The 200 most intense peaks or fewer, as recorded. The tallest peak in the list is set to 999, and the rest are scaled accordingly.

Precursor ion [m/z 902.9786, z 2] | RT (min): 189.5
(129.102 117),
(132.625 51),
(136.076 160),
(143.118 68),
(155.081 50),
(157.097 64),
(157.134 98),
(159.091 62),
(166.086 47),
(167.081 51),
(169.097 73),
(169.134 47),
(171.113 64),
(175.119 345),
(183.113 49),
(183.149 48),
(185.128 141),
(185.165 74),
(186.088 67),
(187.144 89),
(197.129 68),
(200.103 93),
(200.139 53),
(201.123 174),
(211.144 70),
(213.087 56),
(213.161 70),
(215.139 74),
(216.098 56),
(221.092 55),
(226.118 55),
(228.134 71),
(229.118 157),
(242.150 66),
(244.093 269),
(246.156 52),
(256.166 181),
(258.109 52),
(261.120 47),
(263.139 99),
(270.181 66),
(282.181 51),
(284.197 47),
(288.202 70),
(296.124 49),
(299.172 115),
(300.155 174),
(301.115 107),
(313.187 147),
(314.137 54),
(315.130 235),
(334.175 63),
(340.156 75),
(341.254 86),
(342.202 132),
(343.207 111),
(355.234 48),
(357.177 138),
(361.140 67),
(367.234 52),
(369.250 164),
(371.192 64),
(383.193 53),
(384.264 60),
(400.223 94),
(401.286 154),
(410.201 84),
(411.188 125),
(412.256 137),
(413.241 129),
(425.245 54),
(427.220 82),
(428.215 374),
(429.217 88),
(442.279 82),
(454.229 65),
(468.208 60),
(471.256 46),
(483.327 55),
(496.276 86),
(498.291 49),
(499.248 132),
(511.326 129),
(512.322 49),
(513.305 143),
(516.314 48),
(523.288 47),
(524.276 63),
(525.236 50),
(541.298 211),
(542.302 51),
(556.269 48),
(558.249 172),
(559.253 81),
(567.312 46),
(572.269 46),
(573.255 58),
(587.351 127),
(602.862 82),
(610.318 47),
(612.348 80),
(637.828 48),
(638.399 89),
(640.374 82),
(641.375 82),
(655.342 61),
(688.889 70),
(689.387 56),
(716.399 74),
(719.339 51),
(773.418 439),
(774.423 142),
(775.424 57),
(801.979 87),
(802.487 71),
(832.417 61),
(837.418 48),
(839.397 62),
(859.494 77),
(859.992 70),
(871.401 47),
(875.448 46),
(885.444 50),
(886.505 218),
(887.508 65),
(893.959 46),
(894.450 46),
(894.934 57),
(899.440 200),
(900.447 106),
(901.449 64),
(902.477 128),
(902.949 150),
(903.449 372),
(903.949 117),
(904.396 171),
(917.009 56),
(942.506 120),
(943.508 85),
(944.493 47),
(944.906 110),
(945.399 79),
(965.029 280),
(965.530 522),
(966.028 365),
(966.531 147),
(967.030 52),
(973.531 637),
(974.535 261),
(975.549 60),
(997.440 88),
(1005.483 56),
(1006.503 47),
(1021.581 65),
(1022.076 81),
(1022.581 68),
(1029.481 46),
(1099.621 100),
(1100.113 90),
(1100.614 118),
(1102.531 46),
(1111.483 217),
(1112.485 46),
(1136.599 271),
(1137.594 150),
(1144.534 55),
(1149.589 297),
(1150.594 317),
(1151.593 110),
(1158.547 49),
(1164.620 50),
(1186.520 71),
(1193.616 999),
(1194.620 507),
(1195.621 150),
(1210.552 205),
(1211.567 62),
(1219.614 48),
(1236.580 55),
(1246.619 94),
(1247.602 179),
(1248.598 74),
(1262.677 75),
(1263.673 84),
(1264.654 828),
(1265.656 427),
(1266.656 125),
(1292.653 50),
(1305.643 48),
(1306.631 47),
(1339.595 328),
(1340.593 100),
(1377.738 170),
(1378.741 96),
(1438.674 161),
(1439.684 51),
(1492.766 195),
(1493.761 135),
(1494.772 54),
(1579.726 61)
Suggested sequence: IAQDLAGYSLGEADLLR (prob. 99%)
Molecular formula: C79H129N21O27 | Precursor error: +3.3 ppm | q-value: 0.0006 | Precursor neutral mass: 1803.943 Da | Stretches of unproven order: I1-A2
Peak assignments: 1193.616 y11 | 1264.654 y12 | 973.531 y9 | 1194.620 y11 13C | 773.418 y7 | 1265.656 y12 13C | 428.215 b4 | 175.119 y1 | 1136.599 y10 | 244.093 internal QD | 974.535 y9 13C | 315.130 internal AQD | 886.505 y8 | 541.298 b5 | 1492.766 y14 | 201.123 internal SL | 300.155 internal DLA | 1377.738 y13 | 136.076 Imm-Y | 229.118 internal DL | 401.286 y3 | 1195.621 y11 13C2 | 1137.594 y10 13C | 313.187 b3 | 513.305 a5 | 774.423 y7 13C | 185.128 b2 | 357.177 internal QDL | 1493.761 y14 13C | 342.202 internal DLL | 413.241 internal ADLL | 587.351 y5 | 411.188 b4-NH3 | 1266.656 y12 13C2 | 157.134 a2 | 1378.741 y13 13C | 200.103 internal AQ | 429.217 b4 13C | 410.201 b4-H2O | 716.399 y6 | 288.202 y2 | 143.118 internal LG-CO | 242.150 internal LAG | 887.508 y8 13C | 371.192 internal LGEA | 171.113 internal LG | 524.276 b5-NH3 | 832.417 b8 | 384.264 y3-NH3 | 775.424 y7 13C2 | 216.098 internal QD-CO | 221.092 internal GY | 1494.772 y14 13C2 | 258.109 internal GEA | 542.302 b5 13C | 183.113 internal SL-H2O | 516.314 y4 | 523.288 b5-H2O

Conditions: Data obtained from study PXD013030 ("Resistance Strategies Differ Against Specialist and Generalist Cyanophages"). Experimental condition: organism: Synechococcus; treatment: cyanophage infection. Proteins were digested with trypsin. Precursors were fragmented using HCD; instrument: Q Exactive.